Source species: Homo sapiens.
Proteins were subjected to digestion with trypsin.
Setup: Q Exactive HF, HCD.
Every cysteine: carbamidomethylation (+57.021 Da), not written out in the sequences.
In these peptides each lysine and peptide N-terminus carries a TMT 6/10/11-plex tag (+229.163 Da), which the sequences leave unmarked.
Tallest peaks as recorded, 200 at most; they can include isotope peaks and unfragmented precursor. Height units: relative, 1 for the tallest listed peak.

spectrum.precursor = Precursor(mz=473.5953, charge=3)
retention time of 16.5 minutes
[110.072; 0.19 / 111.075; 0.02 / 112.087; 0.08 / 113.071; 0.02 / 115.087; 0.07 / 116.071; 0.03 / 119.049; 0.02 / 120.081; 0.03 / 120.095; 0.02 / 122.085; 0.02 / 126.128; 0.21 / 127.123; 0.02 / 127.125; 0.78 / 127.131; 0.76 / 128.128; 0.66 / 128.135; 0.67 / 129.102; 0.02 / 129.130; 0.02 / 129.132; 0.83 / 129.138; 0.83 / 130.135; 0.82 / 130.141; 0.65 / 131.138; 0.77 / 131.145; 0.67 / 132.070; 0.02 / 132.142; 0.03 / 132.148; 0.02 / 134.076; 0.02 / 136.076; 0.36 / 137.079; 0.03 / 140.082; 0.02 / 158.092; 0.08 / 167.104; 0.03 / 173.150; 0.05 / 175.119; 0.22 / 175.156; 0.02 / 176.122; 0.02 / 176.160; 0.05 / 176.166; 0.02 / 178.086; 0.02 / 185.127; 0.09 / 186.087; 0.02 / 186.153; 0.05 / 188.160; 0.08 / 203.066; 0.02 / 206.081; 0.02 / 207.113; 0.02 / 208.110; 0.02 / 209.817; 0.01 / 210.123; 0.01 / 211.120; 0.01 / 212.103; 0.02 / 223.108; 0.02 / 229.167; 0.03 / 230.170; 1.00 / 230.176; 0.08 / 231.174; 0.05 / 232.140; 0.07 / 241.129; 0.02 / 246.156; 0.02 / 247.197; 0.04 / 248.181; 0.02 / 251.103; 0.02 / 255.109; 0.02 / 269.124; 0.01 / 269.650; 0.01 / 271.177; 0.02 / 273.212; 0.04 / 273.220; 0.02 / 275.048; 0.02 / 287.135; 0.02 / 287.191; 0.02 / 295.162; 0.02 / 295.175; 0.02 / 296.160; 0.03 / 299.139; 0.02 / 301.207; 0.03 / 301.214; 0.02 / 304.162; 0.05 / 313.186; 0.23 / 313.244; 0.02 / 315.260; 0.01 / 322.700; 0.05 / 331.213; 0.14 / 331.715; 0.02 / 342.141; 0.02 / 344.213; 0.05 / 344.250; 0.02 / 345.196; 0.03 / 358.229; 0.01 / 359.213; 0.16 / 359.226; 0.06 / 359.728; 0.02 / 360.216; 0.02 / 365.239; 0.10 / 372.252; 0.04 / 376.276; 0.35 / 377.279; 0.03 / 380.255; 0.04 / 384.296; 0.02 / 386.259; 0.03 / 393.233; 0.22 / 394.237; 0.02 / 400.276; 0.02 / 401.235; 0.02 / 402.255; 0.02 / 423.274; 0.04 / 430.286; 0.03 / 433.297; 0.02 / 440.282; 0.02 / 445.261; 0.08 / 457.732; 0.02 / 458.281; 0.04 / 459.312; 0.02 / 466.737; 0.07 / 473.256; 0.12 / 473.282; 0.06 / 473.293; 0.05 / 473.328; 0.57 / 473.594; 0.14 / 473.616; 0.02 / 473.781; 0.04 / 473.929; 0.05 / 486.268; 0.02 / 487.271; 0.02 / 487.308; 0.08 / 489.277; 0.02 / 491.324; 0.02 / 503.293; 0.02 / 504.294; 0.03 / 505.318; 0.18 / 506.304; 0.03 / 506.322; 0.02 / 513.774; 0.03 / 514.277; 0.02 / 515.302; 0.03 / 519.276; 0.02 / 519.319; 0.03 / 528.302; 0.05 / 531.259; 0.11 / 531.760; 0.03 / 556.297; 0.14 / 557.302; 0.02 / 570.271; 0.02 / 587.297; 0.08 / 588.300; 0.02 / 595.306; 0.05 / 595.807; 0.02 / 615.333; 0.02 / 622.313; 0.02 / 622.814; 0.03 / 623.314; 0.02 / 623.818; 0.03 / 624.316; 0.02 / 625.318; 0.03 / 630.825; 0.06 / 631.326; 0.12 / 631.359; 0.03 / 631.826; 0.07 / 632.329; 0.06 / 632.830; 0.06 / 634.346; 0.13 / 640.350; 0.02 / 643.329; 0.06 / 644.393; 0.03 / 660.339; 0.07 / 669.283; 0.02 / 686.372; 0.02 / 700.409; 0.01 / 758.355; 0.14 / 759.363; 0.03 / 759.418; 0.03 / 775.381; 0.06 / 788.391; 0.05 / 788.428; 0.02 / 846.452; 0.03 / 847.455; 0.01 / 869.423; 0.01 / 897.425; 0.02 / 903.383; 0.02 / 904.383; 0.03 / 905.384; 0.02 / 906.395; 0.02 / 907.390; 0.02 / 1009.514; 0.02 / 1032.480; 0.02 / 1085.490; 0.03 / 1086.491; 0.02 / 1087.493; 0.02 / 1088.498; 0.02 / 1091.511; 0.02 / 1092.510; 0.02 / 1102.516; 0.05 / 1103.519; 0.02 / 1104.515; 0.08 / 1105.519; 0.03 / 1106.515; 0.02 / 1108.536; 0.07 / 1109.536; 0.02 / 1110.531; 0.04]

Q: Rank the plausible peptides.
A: YYSDREK, probability 99%

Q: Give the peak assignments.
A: 376.276 y1; 505.318 y2; 331.213 y3++; 513.774 y6++; 393.233 b1; 556.297 b2; 643.329 b3; 758.355 b4; 457.732 b5++; 487.308 y2-H2O; 644.393 y3-NH3; 322.700 y3-NH3++; 759.418 y4-NH3; 846.452 y5-NH3; 1009.514 y6-NH3; 625.318 b3-H2O; 897.425 b5-NH3; 365.239 a1; 528.302 a2; 615.333 a3; 473.594 p+++; 112.087 imm. R-NH3; 136.076 imm. Y; 230.170 intact tag; 126.128 reporter ion; 127.123 reporter ion; 127.125 reporter ion; 127.131 reporter ion; 128.128 reporter ion; 128.135 reporter ion; 129.130 reporter ion; 129.132 reporter ion; 129.138 reporter ion; 130.135 reporter ion; 130.141 reporter ion; 131.138 reporter ion; 131.145 reporter ion; 132.142 reporter ion 13C; 132.148 reporter ion 13C; 137.079 imm. Y 13C; 231.174 intact tag 13C; 331.715 y3++ 13C; 377.279 y1 13C; 394.237 b1 13C; 473.929 p+++ 13C; 506.322 y2 13C; 514.277 y6++ 13C; 557.302 b2 13C; 759.363 b4 13C; 847.455 y5-NH3 13C

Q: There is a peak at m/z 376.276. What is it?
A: Peak m/z 376.276 -> y1: the last residue (K), charge 1+.

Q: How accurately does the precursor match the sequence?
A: The computed m/z is 473.5942; the error is therefore +2.4 ppm.